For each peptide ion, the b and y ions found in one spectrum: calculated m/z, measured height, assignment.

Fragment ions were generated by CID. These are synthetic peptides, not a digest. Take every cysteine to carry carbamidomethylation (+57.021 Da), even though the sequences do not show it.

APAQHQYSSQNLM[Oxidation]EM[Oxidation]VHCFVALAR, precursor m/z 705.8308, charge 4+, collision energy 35
240.134/2 b3
317.159/2 b6^2
359.240/2 y3
368.193/2 b4
398.690/12 b7^2
407.207/4 y10^3
418.726/2 y7^2
430.277/8 y4
442.206/7 b8^2
450.222/2 y11^3
485.723/5 b9^2
487.255/12 y8^2
499.233/6 y12^3
505.252/10 b5
529.346/5 y5
536.790/24 y9^2
549.752/30 b10^2
606.773/18 b11^2
610.307/8 y10^2
617.629/11 y15^3
633.310/6 b6
646.639/26 y16^3
662.293/7 b17^3
663.315/38 b12^2
674.829/24 y11^2
675.650/27 y17^3
676.414/6 y6
730.004/5 y18^3
736.833/5 b13^2
748.346/100 y12^2
764.659/6 b19^3
772.690/14 y19^3
796.374/11 b7
797.682/12 b20^3
801.354/4 b14^2
804.888/58 y13^2
818.377/4 y20^3
821.361/4 b21^3
836.445/6 y7
859.056/4 b22^3
861.910/89 y14^2
874.872/6 b15^2
883.406/10 b8
884.742/6 y22^3
924.406/5 b16^2
925.939/15 y15^2
969.455/18 y16^2
970.438/15 b9
973.504/4 y8
992.936/2 b17^2
1012.971/14 y17^2
1094.503/6 y18^2
1098.496/7 b10
1212.539/2 b11

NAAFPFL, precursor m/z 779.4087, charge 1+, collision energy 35
257.124/7 b3
279.170/4 y2
376.223/100 y3
404.193/21 b4
501.246/3 b5
523.292/31 y4
594.329/7 y5
648.314/12 b6

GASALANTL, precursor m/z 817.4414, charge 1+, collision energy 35
287.135/5 b4
400.219/37 b5
418.230/5 y4
471.256/54 b6
531.314/15 y5
585.299/29 b7
602.351/9 y6
686.347/100 b8
689.383/15 y7